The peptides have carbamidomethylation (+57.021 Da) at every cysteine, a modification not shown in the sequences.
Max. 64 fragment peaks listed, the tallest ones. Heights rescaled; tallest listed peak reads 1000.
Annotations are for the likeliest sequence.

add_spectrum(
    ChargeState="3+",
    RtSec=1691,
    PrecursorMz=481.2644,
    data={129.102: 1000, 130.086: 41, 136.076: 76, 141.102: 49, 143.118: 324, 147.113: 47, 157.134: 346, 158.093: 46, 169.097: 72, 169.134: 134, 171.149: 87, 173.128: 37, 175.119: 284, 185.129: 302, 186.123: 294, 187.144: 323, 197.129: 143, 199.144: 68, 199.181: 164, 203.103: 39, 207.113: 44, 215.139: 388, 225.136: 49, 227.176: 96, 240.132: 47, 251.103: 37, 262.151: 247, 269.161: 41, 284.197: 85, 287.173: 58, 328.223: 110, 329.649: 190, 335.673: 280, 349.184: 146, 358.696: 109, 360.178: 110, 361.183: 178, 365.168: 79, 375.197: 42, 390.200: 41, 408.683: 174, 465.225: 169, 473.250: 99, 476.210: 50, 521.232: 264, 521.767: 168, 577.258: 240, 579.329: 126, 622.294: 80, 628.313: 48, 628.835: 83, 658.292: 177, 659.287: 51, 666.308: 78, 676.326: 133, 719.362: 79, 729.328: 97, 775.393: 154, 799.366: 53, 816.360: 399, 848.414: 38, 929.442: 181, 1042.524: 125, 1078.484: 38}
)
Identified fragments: y1 +R (175.119), y2 +S (262.151), y3 +S (349.184), y5 +GN(deam) (521.232), y6 +H (658.292), y6++ (329.649), y7 +A (729.328), y7++ (365.168), y8 +S (816.360), y8++ (408.683), y9 +I (929.442), y9++ (465.225), y10 +L (1042.524), y10++ (521.767), y12++ +TI (628.835), b2 +GK (186.123), b3 +T (287.173), y1-NH3 (158.093), b2-NH3 (169.097), b3-H2O (269.161), TIL internal (328.223)
Peptide call: GKTILISAHGN(deam)SSR [98%]
PTMs: deamidation on N11; Calculated mass: 1440.7685 Da; Precursor mass error: +2.0 ppm; Protein's organism: Homo sapiens; Measured neutral mass: 1440.771 Da

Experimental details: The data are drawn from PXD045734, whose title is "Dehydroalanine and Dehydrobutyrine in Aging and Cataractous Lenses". The analysed material came from Homo sapiens. For digestion, trypsin was used. Instrument: Q Exactive; fragmentation: HCD.